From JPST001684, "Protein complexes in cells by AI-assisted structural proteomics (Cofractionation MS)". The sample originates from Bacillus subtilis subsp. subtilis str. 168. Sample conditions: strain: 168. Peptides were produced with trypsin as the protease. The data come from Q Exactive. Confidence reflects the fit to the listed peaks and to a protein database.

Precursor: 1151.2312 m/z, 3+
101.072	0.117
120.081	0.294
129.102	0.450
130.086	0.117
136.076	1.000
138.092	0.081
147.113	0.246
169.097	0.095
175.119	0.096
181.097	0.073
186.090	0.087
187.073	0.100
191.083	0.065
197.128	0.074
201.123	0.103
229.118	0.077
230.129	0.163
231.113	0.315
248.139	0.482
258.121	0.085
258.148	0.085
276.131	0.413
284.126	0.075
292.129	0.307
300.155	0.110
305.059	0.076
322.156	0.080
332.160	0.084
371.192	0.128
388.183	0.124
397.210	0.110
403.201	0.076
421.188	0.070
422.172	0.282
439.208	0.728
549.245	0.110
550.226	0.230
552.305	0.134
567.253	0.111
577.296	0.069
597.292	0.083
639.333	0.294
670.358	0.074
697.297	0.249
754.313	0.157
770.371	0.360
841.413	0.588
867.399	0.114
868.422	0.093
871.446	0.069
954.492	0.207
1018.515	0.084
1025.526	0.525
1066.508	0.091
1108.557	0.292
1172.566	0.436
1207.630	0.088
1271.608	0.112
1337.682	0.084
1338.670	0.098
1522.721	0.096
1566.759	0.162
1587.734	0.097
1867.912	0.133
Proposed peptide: QFYQFGIEAIGSKDPAIDAEVM[Oxidation]ALAMSIYEK [90%]
Mods: oxidation on M22 | Precursor mass error: -0.3 ppm | Intensity explained: 74% | Protein: Histidine--tRNA ligase (hisS, O32039) | Residues: 124-154 | Taxon: Bacillus subtilis
Fragment assignments:
101.072	0.117 a1
120.081	0.294 Imm-F
129.102	0.450 y1-H2O
130.086	0.117 y1-NH3
136.076	1.000 Imm-Y
138.092	0.081 ?
147.113	0.246 y1
169.097	0.095 internal PA
175.119	0.096 ?
181.097	0.073 ?
186.090	0.087 ?
187.073	0.100 internal DA
191.083	0.065 ?
197.128	0.074 ?
201.123	0.103 internal SI
229.118	0.077 internal ID
230.129	0.163 ?
231.113	0.315 ?
248.139	0.482 a2
258.121	0.085 b2-H2O
258.148	0.085 y2-H2O
276.131	0.413 b2
284.126	0.075 ?
292.129	0.307 internal YQ
300.155	0.110 internal GIE
305.059	0.076 ?
322.156	0.080 ?
332.160	0.084 internal M[Oxidation]AL
371.192	0.128 internal GIEA
388.183	0.124 internal GSKD
397.210	0.110 ?
403.201	0.076 internal M[Oxidation]ALA
421.188	0.070 b3-H2O
422.172	0.282 b3-NH3
439.208	0.728 ?
549.245	0.110 b4-H2O
550.226	0.230 b4-NH3
552.305	0.134 y4
567.253	0.111 b4
577.296	0.069 ?
597.292	0.083 ?
639.333	0.294 y5
670.358	0.074 ?
697.297	0.249 b5-NH3
754.313	0.157 b6-NH3
770.371	0.360 y6
841.413	0.588 y7
867.399	0.114 b7-NH3
868.422	0.093 b16-NH3^2
871.446	0.069 ?
954.492	0.207 y8
1018.515	0.084 ?
1025.526	0.525 y9
1066.508	0.091 b9-H2O
1108.557	0.292 ?
1172.566	0.436 y10
1207.630	0.088 y11-CH4SO
1271.608	0.112 ?
1337.682	0.084 ?
1338.670	0.098 ?
1522.721	0.096 ?
1566.759	0.162 b14-H2O
1587.734	0.097 ?
1867.912	0.133 y17